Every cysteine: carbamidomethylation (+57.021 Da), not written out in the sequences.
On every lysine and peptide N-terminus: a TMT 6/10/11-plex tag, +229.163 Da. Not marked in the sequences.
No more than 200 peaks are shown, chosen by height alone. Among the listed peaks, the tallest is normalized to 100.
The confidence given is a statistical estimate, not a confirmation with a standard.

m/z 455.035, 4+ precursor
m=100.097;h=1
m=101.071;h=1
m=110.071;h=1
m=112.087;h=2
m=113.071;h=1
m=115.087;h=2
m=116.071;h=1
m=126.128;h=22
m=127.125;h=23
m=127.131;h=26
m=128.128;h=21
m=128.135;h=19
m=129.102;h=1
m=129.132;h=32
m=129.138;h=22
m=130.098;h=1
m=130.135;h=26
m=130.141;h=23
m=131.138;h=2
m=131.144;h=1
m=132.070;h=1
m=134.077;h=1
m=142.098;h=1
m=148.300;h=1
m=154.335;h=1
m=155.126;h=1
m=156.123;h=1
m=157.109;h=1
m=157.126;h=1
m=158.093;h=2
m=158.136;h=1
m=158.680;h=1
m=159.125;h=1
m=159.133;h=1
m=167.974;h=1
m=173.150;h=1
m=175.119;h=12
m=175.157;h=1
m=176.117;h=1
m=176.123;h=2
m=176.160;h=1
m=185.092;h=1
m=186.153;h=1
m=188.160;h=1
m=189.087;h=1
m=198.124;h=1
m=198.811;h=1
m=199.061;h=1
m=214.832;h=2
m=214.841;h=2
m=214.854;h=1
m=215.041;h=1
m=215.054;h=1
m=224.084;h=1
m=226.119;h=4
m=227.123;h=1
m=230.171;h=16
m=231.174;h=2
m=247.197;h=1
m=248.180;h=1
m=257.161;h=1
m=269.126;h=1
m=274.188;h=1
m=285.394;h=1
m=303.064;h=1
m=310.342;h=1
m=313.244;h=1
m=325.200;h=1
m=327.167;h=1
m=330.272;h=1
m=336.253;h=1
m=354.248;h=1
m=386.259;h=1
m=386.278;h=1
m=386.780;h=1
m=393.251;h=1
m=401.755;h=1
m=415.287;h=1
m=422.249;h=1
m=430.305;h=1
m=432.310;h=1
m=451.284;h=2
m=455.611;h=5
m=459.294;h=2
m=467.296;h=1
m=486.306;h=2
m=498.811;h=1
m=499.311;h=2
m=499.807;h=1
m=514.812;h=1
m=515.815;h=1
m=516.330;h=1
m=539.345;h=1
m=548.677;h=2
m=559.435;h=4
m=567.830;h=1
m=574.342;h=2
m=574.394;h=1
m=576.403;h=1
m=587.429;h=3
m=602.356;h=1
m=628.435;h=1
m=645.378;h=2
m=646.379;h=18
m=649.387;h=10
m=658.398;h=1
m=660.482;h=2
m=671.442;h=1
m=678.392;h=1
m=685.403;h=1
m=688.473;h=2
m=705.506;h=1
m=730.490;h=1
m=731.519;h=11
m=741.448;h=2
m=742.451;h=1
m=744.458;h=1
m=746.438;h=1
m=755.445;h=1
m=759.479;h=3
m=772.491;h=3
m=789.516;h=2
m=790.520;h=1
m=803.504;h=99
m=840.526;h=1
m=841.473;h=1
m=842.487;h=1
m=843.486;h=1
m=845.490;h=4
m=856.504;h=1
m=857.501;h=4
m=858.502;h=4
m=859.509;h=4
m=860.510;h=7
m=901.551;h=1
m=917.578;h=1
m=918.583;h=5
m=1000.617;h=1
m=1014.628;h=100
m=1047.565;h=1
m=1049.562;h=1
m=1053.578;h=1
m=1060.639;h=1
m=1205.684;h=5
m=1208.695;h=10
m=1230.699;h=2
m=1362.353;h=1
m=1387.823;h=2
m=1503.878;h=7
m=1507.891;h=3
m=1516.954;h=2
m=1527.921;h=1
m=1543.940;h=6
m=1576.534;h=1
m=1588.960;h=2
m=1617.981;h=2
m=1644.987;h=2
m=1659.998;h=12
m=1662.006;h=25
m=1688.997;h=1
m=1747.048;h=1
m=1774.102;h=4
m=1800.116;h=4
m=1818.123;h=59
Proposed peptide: KTDPQTGKVR - 99%
Modified residues: only the fixed ones; Elemental formula: C71[13C]12H144N19[15N]3O22; Matched intensity: 64%; Backbone bonds with an ion: 7 of 9; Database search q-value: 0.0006; Protein: Glycerol-3-phosphate dehydrogenase, mitochondrial (GPD2, P43304); Location: 255-264; Neutral mass: 1816.111 Da
Fragment assignments: 101.071 (imm Q) | 112.087 (imm R-NH3) | 126.128 (reporter ion) | 127.125 (reporter ion) | 127.131 (reporter ion) | 128.128 (reporter ion) | 128.135 (reporter ion) | 129.132 (reporter ion) | 129.138 (reporter ion) | 130.135 (reporter ion) | 130.141 (reporter ion) | 131.138 (reporter ion) | 131.144 (reporter ion) | 157.109 (y1-H2O) | 158.093 (y1-NH3) | 175.119 (y1) | 176.123 (y1 iso1) | 198.124 (int. PQ-CO) | 226.119 (int. PQ) | 227.123 (int. PQ iso1) | 230.171 (tag ion) | 231.174 (tag ion iso1) | 257.161 (y2-NH3) | 274.188 (y2) | 327.167 (int. PQT) | 386.259 (y5-H2O++) | 393.251 (b3-H2O++) | 415.287 (int. GK) | 459.294 (y6++) | 498.811 (y7-H2O++) | 514.812 (b5++) | 559.435 (a1) | 587.429 (b1) | 660.482 (a2) | 688.473 (b2) | 741.448 (int. PQTGK) | 742.451 (int. PQTGK iso1) | 772.491 (y5-NH3) | 789.516 (y5) | 790.520 (y5 iso1) | 803.504 (b3) | 917.578 (y6) | 1014.628 (y7) | 1230.699 (y9) | 1543.940 (b8)

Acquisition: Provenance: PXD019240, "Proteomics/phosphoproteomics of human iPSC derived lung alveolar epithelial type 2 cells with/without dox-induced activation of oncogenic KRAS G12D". The sample was sourced from Homo sapiens. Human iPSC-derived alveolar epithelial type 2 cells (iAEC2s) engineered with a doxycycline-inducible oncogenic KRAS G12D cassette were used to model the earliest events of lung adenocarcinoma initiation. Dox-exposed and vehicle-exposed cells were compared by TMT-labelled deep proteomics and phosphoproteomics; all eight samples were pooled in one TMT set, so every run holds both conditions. Sample conditions: strain: iPSC line with NKX2-1 GFP and SFTPC tdTomato reporters; material: iPSC-derived alveolar epithelial type 2 cells; genotype: doxycycline-inducible KRAS G12D in AAVS1; extract: whole proteome; tmt mix: doxycycline vs vehicle. Proteins were proteolysed with trypsin. Instrument used: Q Exactive HF-X. Processing: isotope clusters collapsed and converted to charge 1; other peaks left as measured.